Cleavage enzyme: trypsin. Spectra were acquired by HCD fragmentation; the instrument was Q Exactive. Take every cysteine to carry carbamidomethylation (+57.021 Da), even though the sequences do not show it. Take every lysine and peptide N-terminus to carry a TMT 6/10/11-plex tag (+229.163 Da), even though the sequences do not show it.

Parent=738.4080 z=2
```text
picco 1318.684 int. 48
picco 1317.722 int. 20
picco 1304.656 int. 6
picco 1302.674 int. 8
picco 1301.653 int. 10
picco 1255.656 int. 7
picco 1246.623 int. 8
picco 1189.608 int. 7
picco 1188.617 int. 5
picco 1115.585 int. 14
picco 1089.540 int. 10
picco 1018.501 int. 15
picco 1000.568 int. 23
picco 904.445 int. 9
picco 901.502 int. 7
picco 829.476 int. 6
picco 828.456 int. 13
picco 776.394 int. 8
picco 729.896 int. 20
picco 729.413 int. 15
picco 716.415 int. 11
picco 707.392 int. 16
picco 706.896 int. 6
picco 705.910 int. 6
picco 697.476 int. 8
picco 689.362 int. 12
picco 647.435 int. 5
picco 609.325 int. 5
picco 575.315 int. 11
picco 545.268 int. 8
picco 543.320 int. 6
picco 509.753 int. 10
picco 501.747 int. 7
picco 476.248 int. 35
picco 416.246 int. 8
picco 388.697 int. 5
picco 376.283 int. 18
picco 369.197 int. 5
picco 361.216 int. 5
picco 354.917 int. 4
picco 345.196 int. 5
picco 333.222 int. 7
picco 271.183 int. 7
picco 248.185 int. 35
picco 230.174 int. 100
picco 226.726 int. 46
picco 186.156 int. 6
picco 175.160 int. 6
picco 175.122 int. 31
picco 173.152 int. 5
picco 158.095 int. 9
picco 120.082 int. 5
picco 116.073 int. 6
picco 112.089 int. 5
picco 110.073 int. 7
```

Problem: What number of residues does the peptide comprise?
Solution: 11 residues.

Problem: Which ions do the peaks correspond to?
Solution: y1 +R at 175.122; y8 at 901.502; y9 +V at 1000.568; y10 +D at 1115.585; b1 +M at 361.216; b2 +D at 476.248; b3 +V at 575.315; b4 +N at 689.362; b5 +S at 776.394; b6 +Q at 904.445; b7 +N at 1018.501; b8 +A at 1089.540; b9 +V at 1188.617; y1-NH3 at 158.095; y2-NH3 at 271.183; a1 at 333.222; precursor-H2O(2+) at 729.413; precursor-NH3(2+) at 729.896; R-NH3 immonium at 112.089; tag ion at 230.174; b9 iso1 at 1189.608

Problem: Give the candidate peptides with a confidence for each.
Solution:
1) MDVNSQNAVLR 99%

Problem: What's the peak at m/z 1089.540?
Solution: m/z 1089.540 corresponds to b8, i.e. the first 8 residues (MDVNSQNA), charge 1+.

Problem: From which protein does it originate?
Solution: Protein MEI2-like 1 (ML1, Q8W4I9), residues 670 to 680; the same sequence is also encoded elsewhere (other genes: 3).

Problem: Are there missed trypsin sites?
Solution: None were missed.

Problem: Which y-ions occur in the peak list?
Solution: y1, y8, y9 and y10.